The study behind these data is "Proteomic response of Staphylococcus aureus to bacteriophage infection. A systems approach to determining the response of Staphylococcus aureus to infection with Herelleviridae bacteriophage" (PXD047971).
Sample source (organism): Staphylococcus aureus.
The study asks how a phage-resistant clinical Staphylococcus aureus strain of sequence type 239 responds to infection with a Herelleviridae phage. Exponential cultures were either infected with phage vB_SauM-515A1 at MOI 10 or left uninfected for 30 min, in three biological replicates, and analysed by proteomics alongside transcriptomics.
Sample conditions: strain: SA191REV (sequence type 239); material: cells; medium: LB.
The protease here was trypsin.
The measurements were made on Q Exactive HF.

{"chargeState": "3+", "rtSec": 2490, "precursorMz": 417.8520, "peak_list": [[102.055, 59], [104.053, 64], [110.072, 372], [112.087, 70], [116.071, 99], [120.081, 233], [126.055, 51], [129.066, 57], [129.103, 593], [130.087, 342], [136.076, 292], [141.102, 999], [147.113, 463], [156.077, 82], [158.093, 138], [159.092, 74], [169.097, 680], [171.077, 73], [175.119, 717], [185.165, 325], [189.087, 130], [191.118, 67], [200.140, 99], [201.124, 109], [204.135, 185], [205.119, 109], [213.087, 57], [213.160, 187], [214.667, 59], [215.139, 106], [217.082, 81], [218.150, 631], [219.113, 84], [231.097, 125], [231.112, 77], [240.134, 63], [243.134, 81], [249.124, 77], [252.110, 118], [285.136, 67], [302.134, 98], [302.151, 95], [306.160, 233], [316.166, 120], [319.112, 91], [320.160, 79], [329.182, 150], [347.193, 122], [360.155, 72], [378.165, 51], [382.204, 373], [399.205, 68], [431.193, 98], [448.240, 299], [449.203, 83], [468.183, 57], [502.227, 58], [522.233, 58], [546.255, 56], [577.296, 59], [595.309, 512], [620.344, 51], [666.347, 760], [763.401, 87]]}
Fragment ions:
102.055  immonium E
104.053  immonium M
110.072  immonium H
112.087  immonium R-NH3
136.076  immonium Y
158.093  y1-NH3
175.119  y1
252.110  b2
302.151  y5-H2O++
306.160  y2
468.183  b4
522.233  y4
Call: NHSEYVTDMR
Confidence: secure, 98%
Calculated mass: 1250.5350 Da
Intensity explained: 19%
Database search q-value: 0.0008
Observed mass: 1250.534 Da
Order not fixed by the main ion series: N1-H2, S3-E4, Y5-V6, T7-D8
Apparently also in the isolation window: APAFTEAK, charge 2, m/z 417.72; its peaks: y1 147.113, b2 169.097, y2 218.150, b3 240.134, y3 347.193, y4 448.240, y5 595.309, y6 666.347, y7 763.401